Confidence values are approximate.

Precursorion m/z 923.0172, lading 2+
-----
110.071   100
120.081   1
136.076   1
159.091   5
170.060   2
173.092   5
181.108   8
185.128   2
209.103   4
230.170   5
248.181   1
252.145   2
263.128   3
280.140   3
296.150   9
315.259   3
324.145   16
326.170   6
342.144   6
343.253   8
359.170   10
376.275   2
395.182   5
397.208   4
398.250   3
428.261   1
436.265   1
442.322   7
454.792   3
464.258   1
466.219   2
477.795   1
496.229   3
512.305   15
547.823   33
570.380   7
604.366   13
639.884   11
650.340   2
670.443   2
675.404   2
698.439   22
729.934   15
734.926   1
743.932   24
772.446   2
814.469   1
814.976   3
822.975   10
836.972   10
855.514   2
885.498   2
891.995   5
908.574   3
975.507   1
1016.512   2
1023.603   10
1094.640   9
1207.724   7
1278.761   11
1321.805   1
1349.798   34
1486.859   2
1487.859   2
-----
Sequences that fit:
1. (+229.16)-LVQQPLDALAAHWPG	99%
Mods: a TMT 6/10/11-plex tag on the N-terminus
Bond coverage: 13 of 14
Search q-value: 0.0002
Measured neutral mass: 1844.020 Da
Residues whose order the peaks leave open: P5-L6
Fragment matches: [(110.071, "imm H"), (1349.798, "b11+"), (743.932, "b12++"), (698.439, "b4+"), (324.145, "int. HW"), (1278.761, "b10+"), (1023.603, "b7+"), (836.972, "b13++"), (359.170, "y3+"), (1094.640, "b8+"), (296.150, "int. HW-CO"), (181.108, "int. AH-CO"), (343.253, "b1+"), (442.322, "b2+"), (570.380, "b3+"), (1207.724, "b9+"), (326.170, "int. PLD"), (230.170, "cleaved tag"), (173.092, "y2+"), (395.182, "int. AHW"), (159.091, "imm W"), (209.103, "int. AH"), (397.208, "int. PLDA"), (496.229, "y4+"), (280.140, "int. AAH"), (315.259, "a1+"), (908.574, "b6+"), (670.443, "a4+"), (885.498, "b14++"), (466.219, "int. AAHW"), (185.128, "int. AL"), (1487.859, "b12+ 13C"), (1486.859, "b12+"), (734.926, "b12-H2O++"), (1321.805, "a11+")]

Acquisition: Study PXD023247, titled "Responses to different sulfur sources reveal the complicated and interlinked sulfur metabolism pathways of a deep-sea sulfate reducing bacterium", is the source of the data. The biological material was derived from Oceanidesulfovibrio marinus. Sample conditions: run type: fraction series; strain: CS1; material: cells. Enzymatic digestion was performed using trypsin. Acquisition: HCD on Q Exactive Plus.